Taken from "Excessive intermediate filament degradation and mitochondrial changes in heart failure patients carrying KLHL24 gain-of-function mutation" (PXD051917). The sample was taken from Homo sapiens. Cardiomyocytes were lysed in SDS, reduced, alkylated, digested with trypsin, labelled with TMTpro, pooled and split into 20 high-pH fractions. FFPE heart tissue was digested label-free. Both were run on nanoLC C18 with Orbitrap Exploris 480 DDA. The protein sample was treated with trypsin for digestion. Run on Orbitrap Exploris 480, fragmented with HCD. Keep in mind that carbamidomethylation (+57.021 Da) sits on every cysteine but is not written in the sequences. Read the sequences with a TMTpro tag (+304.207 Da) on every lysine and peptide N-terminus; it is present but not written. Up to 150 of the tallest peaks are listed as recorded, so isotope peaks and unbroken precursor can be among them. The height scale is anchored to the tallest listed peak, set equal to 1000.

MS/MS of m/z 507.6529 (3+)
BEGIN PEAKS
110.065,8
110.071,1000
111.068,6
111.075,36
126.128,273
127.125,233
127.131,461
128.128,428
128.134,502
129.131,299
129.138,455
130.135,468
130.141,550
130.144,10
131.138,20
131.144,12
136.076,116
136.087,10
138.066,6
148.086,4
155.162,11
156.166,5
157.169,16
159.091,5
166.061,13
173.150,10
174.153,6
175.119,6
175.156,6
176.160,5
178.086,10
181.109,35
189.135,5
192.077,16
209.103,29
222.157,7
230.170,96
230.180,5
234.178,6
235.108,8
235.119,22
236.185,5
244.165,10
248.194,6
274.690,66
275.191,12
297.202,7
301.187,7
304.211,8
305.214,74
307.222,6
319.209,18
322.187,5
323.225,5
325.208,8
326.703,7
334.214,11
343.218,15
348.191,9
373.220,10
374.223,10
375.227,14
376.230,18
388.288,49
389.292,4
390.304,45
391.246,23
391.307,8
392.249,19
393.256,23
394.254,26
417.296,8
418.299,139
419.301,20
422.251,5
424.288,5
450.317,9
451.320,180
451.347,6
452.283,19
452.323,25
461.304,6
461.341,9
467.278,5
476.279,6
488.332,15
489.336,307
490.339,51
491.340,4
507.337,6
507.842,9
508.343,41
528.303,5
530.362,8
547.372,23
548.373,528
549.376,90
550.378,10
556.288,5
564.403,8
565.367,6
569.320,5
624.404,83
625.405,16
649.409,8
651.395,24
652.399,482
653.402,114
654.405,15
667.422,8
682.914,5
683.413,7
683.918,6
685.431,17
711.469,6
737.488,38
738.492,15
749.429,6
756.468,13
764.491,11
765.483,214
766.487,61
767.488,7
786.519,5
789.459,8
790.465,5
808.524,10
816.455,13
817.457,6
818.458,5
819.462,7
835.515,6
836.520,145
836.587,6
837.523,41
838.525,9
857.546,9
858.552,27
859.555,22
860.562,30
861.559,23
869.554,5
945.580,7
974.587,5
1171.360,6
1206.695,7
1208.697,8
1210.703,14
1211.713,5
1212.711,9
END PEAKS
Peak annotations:
110.071 → immonium H
111.075 → immonium H 13C
126.128 → reporter
127.125 → reporter
127.131 → reporter
128.128 → reporter
128.134 → reporter
129.131 → reporter
129.138 → reporter
130.135 → reporter
130.141 → reporter
130.144 → reporter
131.138 → reporter
131.144 → reporter
136.076 → immonium Y
181.109 → internal AH-CO
209.103 → internal AH
235.108 → internal AY
235.119 → internal HP
274.690 → y2 2+
275.191 → y2 2+ 13C
305.214 → cleaved tag
322.187 → internal IAH
343.218 → y3 2+
348.191 → internal AYI
390.304 → a1
391.307 → a1 13C
418.299 → b1
419.301 → b1 13C
451.320 → y1
452.323 → y1 13C
461.341 → a2
489.336 → b2
490.339 → b2 13C
491.340 → b2 13C2
530.362 → y2-H2O
548.373 → y2
549.376 → y2 13C
550.378 → y2 13C2
624.404 → a3
625.405 → a3 13C
652.399 → b3
653.402 → b3 13C
654.405 → b3 13C2
667.422 → y3-H2O
685.431 → y3
737.488 → a4
738.492 → a4 13C
756.468 → y4
765.483 → b4
766.487 → b4 13C
767.488 → b4 13C2
808.524 → a5
836.520 → b5
837.523 → b5 13C
838.525 → b5 13C2
869.554 → y5
Candidate sequences:
1. LAYIAHPK [0.99]
Modified residues: only the fixed ones
Elemental formula: C60[13C]14H119N13[15N]4O16
Monoisotopic mass: 1519.9372 Da
Mass error: -0.2 ppm
Explained intensity: 88%
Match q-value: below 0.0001
Source protein: Large ribosomal subunit protein eL29 (RPL29, P47914)
Protein positions: 96-103
Residues whose order the peaks leave open: none